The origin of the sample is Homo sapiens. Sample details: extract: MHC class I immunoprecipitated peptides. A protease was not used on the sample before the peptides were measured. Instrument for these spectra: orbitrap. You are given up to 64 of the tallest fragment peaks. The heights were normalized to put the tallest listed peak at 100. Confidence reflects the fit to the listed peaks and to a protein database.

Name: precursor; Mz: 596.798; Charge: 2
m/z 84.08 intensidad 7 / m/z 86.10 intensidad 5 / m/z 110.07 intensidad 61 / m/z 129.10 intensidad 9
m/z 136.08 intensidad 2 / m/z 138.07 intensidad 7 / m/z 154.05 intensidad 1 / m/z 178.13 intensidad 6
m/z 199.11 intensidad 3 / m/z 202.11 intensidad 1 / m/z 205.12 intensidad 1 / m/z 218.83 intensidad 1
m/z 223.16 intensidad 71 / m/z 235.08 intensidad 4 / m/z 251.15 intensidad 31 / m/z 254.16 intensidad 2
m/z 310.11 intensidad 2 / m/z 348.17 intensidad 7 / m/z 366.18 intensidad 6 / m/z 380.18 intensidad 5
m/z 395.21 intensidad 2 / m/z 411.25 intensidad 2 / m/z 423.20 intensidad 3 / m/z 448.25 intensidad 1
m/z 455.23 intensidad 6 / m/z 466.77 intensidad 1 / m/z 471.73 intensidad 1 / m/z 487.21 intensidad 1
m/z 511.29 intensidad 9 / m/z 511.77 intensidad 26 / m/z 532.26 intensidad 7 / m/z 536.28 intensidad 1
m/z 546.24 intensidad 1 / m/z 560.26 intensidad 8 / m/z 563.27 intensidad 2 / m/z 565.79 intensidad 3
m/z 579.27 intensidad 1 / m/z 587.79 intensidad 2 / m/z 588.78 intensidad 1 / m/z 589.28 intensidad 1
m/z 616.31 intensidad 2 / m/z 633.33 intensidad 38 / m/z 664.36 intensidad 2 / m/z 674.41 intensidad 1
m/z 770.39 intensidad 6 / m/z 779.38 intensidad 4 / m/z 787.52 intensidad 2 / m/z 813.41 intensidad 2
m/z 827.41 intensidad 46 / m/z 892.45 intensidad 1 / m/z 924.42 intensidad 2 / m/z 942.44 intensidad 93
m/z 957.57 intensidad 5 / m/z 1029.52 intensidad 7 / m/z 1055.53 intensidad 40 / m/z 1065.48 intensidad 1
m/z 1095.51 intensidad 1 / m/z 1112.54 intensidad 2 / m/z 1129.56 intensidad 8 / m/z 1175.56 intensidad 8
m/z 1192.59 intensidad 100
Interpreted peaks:
380.18,y3
536.28,y4
633.33,y5
770.39,y6
827.41,y7
942.44,y8
471.73,y8^2+
1055.53,y9
251.15,b2
366.18,b3
423.20,b4
560.26,b5
813.41,b7
616.31,y5-17
348.17,b3-18
892.45,b8-18
223.16,a2
395.21,a4
532.26,a5
587.79,prec-18^2+
1192.59,prec
199.11,int. PT
254.16,int. PR
310.11,int. DGH
448.25,int. GHPR
86.10,immonium L/I
110.07,immonium H
136.08,immonium Y
Best candidate: HIDGHPRPTY 0.99
Calculated monoisotopic mass: 1191.5785 Da
Bonds covered: 7 of 9
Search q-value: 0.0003
Observed mass: 1191.581 Da
Residues the ladder does not order: P8-Y10